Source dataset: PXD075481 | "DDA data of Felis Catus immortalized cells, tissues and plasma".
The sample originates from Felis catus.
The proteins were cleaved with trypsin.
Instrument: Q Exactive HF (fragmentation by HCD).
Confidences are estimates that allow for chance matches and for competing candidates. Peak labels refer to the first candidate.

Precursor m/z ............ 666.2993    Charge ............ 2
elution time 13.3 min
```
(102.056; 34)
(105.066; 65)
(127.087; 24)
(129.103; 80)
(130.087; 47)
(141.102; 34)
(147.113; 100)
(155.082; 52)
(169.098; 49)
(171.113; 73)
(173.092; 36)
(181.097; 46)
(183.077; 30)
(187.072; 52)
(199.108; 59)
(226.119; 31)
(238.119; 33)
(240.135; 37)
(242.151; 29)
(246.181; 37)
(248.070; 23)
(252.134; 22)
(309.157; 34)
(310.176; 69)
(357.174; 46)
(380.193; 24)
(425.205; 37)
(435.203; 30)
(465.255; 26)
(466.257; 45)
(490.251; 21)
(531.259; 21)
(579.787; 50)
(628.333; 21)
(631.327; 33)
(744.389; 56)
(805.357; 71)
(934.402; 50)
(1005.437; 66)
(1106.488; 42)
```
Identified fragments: 147.11 y1+ +K, 246.18 y2+ +V, 490.25 y4+ +DE, 805.36 y7+ +GEE, 934.40 y8+ +E, 1005.44 y9+ +A, 1106.49 y10+ +T, 226.12 b3+ +AGP, 129.10 y1-H2O+, 130.09 y1-NH3+, 309.16 b4-H2O+, 380.19 b5-H2O+, 102.06 immonium E
Best match: AGPTAEGEEDEVK (0.99)
PTMs: none; Formula: C54H86N14O25; Mass error: -3.6 ppm; Share of listed intensity explained: 37%; Cleavages seen: 7 of 12; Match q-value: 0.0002; Protein match: RRM domain-containing protein (SART3, A0ABI8A6E9); Protein positions: 113-125; Taxon: Felis catus